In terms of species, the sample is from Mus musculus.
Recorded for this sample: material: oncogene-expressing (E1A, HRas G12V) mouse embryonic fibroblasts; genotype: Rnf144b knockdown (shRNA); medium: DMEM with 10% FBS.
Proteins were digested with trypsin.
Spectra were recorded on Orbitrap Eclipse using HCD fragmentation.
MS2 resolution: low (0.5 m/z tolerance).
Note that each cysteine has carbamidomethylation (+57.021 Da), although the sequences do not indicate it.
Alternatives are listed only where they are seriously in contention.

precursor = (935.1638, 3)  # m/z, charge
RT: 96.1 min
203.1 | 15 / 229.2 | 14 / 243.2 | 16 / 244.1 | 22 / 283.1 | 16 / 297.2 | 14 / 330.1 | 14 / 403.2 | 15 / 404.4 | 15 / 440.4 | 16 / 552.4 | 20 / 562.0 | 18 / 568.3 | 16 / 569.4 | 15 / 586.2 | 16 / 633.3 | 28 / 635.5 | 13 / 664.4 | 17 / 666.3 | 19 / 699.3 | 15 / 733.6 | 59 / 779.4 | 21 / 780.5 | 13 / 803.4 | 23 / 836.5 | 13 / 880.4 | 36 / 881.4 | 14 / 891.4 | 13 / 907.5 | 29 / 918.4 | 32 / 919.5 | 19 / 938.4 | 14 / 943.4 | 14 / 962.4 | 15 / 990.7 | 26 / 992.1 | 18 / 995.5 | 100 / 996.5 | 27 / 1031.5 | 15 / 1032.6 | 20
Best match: GASLSGLLPAQTSLEYALLDAVTQQEK
Estimated probability: 90%
Matched intensity: 36%; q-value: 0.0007; Protein: NHL repeat-containing protein 2 (Nhlrc2, Q8BZW8); Location: 8-34
Labelled peaks:
y5: 633.3
y7: 803.4
y8: 918.4
y9: 1031.5
b8: 699.3
b11: 995.5
b19²⁺: 943.4
b7-H2O: 568.3
b20-H2O²⁺: 992.1
y8+i: 919.5
b11+i: 996.5